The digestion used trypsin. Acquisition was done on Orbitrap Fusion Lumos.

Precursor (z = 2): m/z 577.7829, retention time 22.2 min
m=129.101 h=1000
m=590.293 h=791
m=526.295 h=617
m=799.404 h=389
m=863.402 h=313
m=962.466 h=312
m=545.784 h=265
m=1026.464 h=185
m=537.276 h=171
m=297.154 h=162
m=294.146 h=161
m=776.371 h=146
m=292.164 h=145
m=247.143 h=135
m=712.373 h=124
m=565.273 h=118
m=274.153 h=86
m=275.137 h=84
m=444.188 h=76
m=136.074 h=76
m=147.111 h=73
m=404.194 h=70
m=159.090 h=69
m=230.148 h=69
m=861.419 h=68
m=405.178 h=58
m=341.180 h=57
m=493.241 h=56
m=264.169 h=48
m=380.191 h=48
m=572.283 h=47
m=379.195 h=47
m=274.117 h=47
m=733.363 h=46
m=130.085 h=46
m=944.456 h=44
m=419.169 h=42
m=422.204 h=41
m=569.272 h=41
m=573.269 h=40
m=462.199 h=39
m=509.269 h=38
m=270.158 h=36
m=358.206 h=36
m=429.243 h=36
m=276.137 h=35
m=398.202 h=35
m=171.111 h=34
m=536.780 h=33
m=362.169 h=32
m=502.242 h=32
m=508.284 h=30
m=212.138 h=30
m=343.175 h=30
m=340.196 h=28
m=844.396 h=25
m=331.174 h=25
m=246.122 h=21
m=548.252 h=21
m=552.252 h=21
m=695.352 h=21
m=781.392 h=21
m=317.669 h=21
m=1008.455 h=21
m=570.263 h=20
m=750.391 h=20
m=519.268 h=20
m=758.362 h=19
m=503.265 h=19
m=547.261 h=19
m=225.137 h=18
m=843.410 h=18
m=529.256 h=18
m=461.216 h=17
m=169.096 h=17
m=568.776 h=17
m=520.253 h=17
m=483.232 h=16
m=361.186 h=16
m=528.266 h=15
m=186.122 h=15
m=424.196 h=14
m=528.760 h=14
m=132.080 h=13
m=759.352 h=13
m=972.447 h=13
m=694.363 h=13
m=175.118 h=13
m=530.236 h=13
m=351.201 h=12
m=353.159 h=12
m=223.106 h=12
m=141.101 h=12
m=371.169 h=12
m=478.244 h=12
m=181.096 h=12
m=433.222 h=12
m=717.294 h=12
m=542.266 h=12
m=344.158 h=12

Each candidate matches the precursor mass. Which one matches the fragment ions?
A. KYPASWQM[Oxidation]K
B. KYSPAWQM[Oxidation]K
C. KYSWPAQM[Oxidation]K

C.

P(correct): 99%
Fragment annotation:
129.10,y1-H2O
130.09,y1-NH3
136.07,immonium Y
147.11,y1
159.09,immonium W
230.15,y2-CH4SO
264.17,a2
274.15,b2-H2O
275.14,b2-NH3
276.14,y2-H2O
292.16,b2
294.15,y2
297.15,PAQ internal
351.20,a3
353.16,SWP-H2O internal
358.21,y3-CH4SO
361.19,b3-H2O
362.17,b3-NH3
371.17,SWP internal
379.20,b3
404.19,y3-H2O
405.18,y3-NH3
422.20,y3
429.24,y4-CH4SO
444.19,PAQM[Oxidation] internal
483.23,WPAQ internal
493.24,y4
526.30,y5-CH4SO
537.28,a4
545.78,p-CH4SO++
547.26,b4-H2O
548.25,b4-NH3
565.27,b4
568.78,p-H2O++
569.27,p-NH3++
573.27,y5-NH3
590.29,y5
712.37,y6-CH4SO
733.36,b6
759.35,y6-NH3
776.37,y6
799.40,y7-CH4SO
843.41,b7-H2O
844.40,b7-NH3
861.42,b7
863.40,y7
944.46,b8-CH4SO
962.47,y8-CH4SO
1008.46,b8
1026.46,y8